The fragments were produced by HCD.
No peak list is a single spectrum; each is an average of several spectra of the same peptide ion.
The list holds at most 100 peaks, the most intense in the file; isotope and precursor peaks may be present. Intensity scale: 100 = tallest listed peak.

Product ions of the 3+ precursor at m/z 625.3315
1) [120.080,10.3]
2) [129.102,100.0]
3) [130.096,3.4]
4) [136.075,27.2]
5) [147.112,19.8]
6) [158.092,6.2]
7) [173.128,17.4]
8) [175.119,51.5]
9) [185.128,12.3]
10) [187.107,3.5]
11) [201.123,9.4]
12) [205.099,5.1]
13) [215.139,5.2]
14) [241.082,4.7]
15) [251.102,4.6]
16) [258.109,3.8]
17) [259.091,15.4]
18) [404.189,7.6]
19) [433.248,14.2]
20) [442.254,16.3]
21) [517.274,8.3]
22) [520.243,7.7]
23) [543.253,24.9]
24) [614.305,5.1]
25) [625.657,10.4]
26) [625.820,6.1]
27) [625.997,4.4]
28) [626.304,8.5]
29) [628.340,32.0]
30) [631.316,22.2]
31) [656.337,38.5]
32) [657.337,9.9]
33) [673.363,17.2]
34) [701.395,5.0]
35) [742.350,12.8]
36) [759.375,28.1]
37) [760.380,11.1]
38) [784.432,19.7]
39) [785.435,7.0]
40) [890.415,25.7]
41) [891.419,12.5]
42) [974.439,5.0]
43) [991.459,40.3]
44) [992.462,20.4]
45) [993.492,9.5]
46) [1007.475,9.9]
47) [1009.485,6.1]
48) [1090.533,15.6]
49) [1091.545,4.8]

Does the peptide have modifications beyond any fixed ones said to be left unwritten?
Modifications to report: none.

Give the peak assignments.
175.119 → y_1 +R
404.189 → y_3 +ND
517.274 → y_4 +L
631.316 → y_5 +N
759.375 → y_6 +Q
890.415 → y_7 +M
991.459 → y_8 +T
1090.533 → y_9 +V
158.092 → y_1-NH3
742.350 → y_6-NH3
974.439 → y_8-NH3
173.128 → internal VT-CO
201.123 → internal VT
760.380 → y_6 iso1
891.419 → y_7 iso1
992.462 → y_8 iso1
1091.545 → y_9 iso1

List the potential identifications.
* GLLVGSEKVTMQNLNDR | confident

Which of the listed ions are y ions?
y1, y3, y4, y5, y6, y7, y8 and y9.

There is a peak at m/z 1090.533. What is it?
That peak, m/z 1090.533, is y_9: the last 9 residues (VTMQNLNDR), charge 1+.